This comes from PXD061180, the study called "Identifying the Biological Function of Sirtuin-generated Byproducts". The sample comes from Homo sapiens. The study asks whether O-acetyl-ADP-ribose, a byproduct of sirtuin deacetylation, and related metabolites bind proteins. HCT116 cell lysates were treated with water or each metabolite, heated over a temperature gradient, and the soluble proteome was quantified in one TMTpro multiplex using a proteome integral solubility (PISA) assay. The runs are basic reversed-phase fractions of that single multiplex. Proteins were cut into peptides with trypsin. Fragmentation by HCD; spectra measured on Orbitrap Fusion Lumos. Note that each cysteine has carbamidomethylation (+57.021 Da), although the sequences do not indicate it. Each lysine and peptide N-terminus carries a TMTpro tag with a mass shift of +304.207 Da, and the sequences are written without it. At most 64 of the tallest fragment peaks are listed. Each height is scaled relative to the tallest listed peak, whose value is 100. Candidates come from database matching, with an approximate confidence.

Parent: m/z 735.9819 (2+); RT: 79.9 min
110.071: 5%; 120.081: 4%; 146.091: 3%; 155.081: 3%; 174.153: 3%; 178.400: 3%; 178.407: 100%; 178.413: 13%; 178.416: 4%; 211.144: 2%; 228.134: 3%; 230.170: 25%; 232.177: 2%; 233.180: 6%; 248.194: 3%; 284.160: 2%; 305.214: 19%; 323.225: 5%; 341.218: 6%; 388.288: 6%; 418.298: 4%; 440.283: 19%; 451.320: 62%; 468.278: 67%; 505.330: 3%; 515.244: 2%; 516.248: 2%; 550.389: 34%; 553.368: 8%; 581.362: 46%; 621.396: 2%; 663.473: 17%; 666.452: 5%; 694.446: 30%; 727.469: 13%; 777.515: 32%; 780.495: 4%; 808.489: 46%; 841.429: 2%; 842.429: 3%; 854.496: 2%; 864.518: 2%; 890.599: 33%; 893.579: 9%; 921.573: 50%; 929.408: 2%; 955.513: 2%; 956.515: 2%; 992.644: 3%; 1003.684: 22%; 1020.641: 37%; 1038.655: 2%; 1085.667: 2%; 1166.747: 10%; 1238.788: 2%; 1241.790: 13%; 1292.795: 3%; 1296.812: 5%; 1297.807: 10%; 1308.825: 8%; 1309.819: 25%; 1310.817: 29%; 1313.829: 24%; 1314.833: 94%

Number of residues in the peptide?
A total of 7 residues.

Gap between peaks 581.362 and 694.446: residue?
Here the gap is 113.084, a match for leucine or isoleucine (L/I) with its residue mass of 113.084.

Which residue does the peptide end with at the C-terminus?
Lysine, symbol K.

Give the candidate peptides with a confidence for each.
YILNLVK (0.99)

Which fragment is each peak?
228.134 = LN internal; 305.214 = intact tag; 341.218 = ILN internal; 440.283 = a1; 451.320 = y1; 468.278 = b1; 550.389 = y2; 553.368 = a2; 581.362 = b2; 663.473 = y3; 666.452 = a3; 694.446 = b3; 727.469 = prec-NH3++; 777.515 = y4; 780.495 = a4; 808.489 = b4; 890.599 = y5; 893.579 = a5; 921.573 = b5; 992.644 = a6; 1003.684 = y6; 1020.641 = b6

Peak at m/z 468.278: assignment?
The annotation at m/z 468.278 is b1, which stands for the first residue (Y), charge 1+.

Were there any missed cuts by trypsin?
Missed cleavages: none.

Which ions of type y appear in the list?
y1, y2, y3, y4, y5 and y6.

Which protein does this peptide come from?
T-complex protein 1 subunit delta (CCT4, P50991), residues 282 to 288.